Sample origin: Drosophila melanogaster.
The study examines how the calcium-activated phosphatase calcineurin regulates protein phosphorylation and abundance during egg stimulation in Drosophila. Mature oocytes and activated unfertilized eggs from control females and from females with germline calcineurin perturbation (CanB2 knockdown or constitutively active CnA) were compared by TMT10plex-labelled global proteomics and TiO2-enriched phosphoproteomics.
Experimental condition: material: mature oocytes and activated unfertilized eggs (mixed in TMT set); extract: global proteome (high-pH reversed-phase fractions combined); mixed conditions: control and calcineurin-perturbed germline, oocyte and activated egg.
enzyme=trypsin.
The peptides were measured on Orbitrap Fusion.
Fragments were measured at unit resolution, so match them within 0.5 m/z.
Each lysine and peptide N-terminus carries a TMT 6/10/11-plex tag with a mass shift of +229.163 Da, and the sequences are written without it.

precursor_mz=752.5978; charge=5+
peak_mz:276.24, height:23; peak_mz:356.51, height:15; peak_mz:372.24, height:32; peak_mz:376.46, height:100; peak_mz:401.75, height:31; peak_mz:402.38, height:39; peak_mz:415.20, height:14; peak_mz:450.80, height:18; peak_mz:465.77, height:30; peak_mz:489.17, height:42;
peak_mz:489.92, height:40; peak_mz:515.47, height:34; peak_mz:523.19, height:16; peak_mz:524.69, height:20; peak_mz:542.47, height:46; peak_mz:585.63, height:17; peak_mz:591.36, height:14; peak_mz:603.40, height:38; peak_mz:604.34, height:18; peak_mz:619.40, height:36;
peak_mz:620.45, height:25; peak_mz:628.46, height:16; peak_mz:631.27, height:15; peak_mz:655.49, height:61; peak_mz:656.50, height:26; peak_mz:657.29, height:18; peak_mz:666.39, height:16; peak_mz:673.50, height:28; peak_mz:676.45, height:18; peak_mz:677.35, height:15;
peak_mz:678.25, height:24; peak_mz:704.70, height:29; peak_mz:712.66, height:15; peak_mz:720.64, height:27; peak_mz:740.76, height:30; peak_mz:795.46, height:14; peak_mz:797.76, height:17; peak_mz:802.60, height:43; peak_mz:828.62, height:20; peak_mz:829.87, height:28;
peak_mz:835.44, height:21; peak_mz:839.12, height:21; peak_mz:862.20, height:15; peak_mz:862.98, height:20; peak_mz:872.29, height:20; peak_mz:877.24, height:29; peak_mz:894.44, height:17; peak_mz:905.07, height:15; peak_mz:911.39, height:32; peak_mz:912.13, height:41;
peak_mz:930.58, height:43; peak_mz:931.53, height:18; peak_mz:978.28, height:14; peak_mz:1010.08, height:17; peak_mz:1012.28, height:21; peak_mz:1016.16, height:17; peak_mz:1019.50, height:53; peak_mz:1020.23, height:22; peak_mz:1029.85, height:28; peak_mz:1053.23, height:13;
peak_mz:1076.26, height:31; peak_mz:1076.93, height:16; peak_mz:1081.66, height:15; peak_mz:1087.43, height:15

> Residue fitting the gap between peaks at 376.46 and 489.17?
The gap is 112.71, which matches leucine or isoleucine (L/I), residue mass 113.08.

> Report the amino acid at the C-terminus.
Lysine (K).

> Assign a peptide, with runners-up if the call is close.
IAQLFQVQSGNVVNHTALEELDQS(ph)PQNLK
Posterior probability: 85%
Alternatives: IAQLFQVQS(ph)GNVVNHTALEELDQSPQNLK, probability 10%

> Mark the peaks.
376.46 y1, 489.17 y2, 542.47 b3, 603.40 y3, 604.34 y3 iso1, 655.49 b4, 656.50 b4 iso1, 676.45 y9 2+, 678.25 y15 3+, 802.60 b5, 828.62 y5, 930.58 b6, 931.53 b6 iso1, 1019.50 b17 2+, 1029.85 b7 or y25-H2O 3+